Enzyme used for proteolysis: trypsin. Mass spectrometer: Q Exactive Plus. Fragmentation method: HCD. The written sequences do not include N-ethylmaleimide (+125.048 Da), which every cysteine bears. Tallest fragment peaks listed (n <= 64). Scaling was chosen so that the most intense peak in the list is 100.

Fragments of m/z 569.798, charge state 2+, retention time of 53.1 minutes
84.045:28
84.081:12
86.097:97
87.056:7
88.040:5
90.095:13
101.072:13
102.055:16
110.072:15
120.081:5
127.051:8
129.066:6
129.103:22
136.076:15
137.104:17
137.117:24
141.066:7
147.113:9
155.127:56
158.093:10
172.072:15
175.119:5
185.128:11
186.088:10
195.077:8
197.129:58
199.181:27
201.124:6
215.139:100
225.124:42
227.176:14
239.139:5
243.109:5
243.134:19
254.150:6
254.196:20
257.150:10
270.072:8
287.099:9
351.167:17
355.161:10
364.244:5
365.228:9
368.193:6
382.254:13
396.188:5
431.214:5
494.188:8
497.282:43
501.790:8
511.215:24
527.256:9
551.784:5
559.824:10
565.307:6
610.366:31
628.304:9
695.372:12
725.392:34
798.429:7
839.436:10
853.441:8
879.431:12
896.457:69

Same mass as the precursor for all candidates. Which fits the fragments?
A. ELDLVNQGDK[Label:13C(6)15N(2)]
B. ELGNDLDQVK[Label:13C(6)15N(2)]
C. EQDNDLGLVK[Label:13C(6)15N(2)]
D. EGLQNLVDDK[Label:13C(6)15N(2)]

Option: B; peptide: ELGNDLDQVK[Label:13C(6)15N(2)]. Matched b and y fragment ions: 3 for A, 9 for B, 2 for C and 2 for D.

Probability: 99%
Assignments: E-H2O immonium (84.045); L/I immonium (86.097); N immonium (87.056); D immonium (88.040); Q immonium (101.072); a1 (102.055); y1-H2O (137.117); y1 (155.127); internal-GN (172.072); a2 (215.139); b2-H2O (225.124); b2 (243.134); y2 (254.196); internal-GND (287.099); y3-H2O (364.244); y3-NH3 (365.228); y3 (382.254); b4-H2O (396.188); y4 (497.282); b5-H2O (511.215); y5 (610.366); y6 (725.392); y7 (839.436); y8-NH3 (879.431); y8 (896.457)